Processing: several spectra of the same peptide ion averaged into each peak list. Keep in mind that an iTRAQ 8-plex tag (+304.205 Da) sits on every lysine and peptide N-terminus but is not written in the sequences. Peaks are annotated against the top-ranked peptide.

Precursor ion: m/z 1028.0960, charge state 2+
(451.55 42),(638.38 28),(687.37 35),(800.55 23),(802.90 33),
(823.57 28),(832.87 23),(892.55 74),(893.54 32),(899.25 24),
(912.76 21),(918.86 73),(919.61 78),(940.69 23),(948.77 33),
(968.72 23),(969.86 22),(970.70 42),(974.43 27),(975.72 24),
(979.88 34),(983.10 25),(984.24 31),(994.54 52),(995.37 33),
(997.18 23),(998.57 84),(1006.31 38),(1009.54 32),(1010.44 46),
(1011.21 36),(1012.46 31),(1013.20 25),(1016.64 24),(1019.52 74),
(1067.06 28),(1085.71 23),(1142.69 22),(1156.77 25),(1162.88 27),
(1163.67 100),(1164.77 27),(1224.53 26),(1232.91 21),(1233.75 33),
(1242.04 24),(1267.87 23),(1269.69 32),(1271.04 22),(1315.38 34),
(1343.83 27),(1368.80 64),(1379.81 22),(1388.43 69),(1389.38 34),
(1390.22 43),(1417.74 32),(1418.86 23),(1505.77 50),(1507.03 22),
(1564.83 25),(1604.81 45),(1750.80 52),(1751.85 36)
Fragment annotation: 451.55 is y1 +K | 687.37 is y3 +HV | 1085.71 is y7 | 1232.91 is y8 +F | 1417.74 is y10 +GQ | 1564.83 is y11 +F | 832.87 is y12²⁺ +V | 638.38 is b3 +SVF | 823.57 is b5 +GQ | 970.70 is b6 +F | 1156.77 is b8 +GE | 1269.69 is b9 +L | 1368.80 is b10 +V | 1505.77 is b11 +H | 1604.81 is b12 +V | 802.90 is b12²⁺ | 1343.83 is y9-NH3 | 1009.54 is b7-H2O | 1019.52 is prec-H2O²⁺ | 1418.86 is y10 13C
Interpretation: SVFGQFGELVHVK (99%)
PTMs: only the fixed ones
Chemical formula: C82[13C]14H151N23[15N]2O24
Calculated mass: 2054.1774 Da
Matched intensity: 31%
Backbone bonds with an ion: 10 of 12
Source protein: Polyadenylate-binding protein RBP45C (RBP45C, Q93W34)
Location: 296-308
Protein's organism: Arabidopsis thaliana

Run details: The biological material was derived from Arabidopsis thaliana. The fragmentation method was CID. Fragment masses are of low resolution, good to about 0.5 m/z.